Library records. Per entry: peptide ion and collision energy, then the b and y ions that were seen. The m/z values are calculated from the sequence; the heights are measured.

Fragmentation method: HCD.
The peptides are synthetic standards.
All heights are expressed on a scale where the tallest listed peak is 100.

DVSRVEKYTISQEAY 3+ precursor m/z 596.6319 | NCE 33
182.081   100.00% (y1), 253.118   16.76% (y2), 686.347   13.45% (b6), 215.103   5.88% (b2), 596.322   5.86% (b10^2)
768.389   5.01% (b13^2), 703.867   4.32% (b12^2), 458.236   4.32% (b4), 639.838   3.97% (b11^2), 557.304   3.70% (b5)
814.442   3.29% (b7), 539.780   2.97% (b9^2), 803.907   2.71% (b14^2), 977.505   1.86% (b8), 489.256   1.76% (b8^2)
1078.553   1.22% (b9), 302.135   0.67% (b3), 787.396   0.63% (y13^2), 382.161   0.48% (y3), 407.725   0.39% (b7^2)

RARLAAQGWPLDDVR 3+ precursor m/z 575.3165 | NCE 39
274.187   100.00% (y2), 175.119   41.87% (y1), 725.881   21.44% (b13^2), 714.378   19.63% (y6), 505.786   11.56% (b9^2)
668.368   11.44% (b12^2), 412.746   10.25% (b8^2), 389.214   9.38% (y3), 617.325   6.57% (y5), 384.235   4.14% (b7^2)
192.627   3.87% (b3^2), 504.241   3.57% (y4), 824.485   3.23% (b8), 554.312   3.22% (b10^2), 357.693   3.02% (y6^2)
957.479   2.50% (y8), 320.206   2.21% (b6^2), 610.854   2.07% (b11^2), 639.405   1.39% (b6), 284.688   1.19% (b5^2)
900.457   1.12% (y7), 1010.564   1.07% (b9), 784.421   1.03% (y14^2), 228.146   0.82% (b2), 767.464   0.66% (b7)
1156.575   0.48% (y10), 568.368   0.46% (b5)

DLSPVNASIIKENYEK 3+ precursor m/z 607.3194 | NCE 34
147.113   100.00% (y1), 229.118   47.07% (b2), 796.420   16.65% (y14^2), 752.904   12.41% (y13^2), 654.843   11.22% (y11^2)
704.378   9.84% (y12^2), 316.150   8.92% (b3), 276.155   7.71% (y2), 810.399   6.81% (y6), 923.483   5.65% (y7)
562.303   5.53% (y9^2), 682.304   5.49% (y5), 1123.599   5.28% (y9), 553.262   3.70% (y4), 518.787   3.23% (y8^2)
462.245   3.21% (y7^2), 597.822   3.06% (y10^2), 439.219   2.79% (y3), 1036.567   2.67% (y8), 405.703   2.50% (y6^2)
1308.679   2.19% (y11), 1194.636   2.16% (y10)

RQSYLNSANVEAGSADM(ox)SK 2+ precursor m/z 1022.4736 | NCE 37
1262.612   100.00% (b11), 234.145   93.65% (y2), 1034.501   84.86% (b9), 1663.767   60.01% (b16), 381.180   55.37% (y3)
762.389   26.42% (b6), 920.458   26.32% (b8), 1477.703   21.40% (b14), 147.113   20.15% (y1), 648.346   19.47% (b5)
567.289   18.25% (b10^2), 1333.650   17.68% (b12), 285.167   15.73% (b2)

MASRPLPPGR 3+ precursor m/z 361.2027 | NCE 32
475.780   100.00% (y9^2), 636.383   48.51% (y6), 175.119   46.39% (y1), 426.246   46.07% (y4), 329.193   39.33% (y3)
440.262   33.69% (y8^2), 656.355   9.42% (b6), 213.627   8.40% (y4^2), 446.218   5.64% (b4), 203.085   4.69% (b2)
539.330   3.80% (y5), 223.613   3.46% (b4^2), 318.695   3.35% (y6^2), 232.140   3.16% (y2), 272.139   3.06% (b5^2)
396.746   3.03% (y7^2), 543.271   2.30% (b5), 165.100   0.67% (y3^2)

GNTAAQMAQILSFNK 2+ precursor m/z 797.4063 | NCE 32
495.256   100.00% (y4), 608.340   55.76% (y5), 920.520   55.37% (y8), 261.156   53.76% (y2), 273.119   51.51% (b3)
1051.560   47.27% (y9), 1250.656   41.31% (y11), 172.072   36.28% (b2), 1179.619   35.01% (y10), 408.224   30.69% (y3)
721.424   28.10% (y6), 849.483   21.13% (y7), 344.156   20.00% (b4), 415.194   17.05% (b5), 147.113   13.02% (y1)
1321.693   12.46% (y12), 543.252   6.93% (b6), 674.293   5.09% (b7), 745.330   3.27% (b8), 986.472   2.92% (b10)
873.388   2.73% (b9), 1422.741   1.74% (y13), 1099.556   1.14% (b11), 425.245   1.02% (y7^2)